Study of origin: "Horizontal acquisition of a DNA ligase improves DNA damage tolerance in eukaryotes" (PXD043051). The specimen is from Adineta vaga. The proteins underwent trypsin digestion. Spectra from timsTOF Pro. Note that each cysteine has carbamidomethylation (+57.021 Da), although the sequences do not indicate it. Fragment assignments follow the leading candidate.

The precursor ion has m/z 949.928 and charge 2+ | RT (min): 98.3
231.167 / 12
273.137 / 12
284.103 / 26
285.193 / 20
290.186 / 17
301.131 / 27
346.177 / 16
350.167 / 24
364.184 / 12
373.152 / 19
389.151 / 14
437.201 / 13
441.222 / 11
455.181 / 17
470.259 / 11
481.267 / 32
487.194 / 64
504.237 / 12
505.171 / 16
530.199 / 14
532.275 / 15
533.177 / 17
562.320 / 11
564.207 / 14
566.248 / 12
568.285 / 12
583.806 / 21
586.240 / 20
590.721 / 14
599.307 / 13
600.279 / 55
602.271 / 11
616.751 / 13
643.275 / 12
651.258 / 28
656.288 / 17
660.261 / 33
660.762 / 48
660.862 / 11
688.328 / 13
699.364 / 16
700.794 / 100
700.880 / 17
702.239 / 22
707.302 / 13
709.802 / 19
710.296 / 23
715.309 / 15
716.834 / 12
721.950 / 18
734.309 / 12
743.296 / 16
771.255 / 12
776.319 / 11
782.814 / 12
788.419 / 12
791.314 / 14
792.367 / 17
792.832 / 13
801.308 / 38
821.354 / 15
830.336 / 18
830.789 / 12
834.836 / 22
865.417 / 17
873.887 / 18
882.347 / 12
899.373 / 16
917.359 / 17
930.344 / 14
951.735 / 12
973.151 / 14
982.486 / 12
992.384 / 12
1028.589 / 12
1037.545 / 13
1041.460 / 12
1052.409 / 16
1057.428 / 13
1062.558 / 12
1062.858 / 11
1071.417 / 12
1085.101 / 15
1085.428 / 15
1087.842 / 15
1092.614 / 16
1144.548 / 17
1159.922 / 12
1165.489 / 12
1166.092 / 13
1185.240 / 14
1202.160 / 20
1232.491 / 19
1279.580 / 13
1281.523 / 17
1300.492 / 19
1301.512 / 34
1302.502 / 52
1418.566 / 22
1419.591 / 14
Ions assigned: y_2 (231.167), a_2 (273.137), b_2-NH3 (284.103), b_2 (301.131), internal-WAD (373.152), internal-SVYS (437.201), y_4 (481.267), b_4 (487.194), y_5-H2O (562.320), b_5 (600.279), b_6 (715.309), b_7 (830.336), b_8 (917.359), y_8 (982.486), b_9-H2O (1085.428), b_10 (1232.491), b_11-H2O (1301.512), b_11-NH3 (1302.502), b_12 (1418.566)
Match: NWADIDDSWESVYSIV
Confidence: near certain, 99%
Modified residues: none; Elemental formula: C86H119N19O30; Monoisotopic mass: 1897.8370 Da; Intensity explained: 26%; Bond coverage: 9 of 15; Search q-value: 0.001; Order not fixed by the main ion series: N1-W2, A3-D4, W9-E10, S11-V12, Y13-S14, I15-V16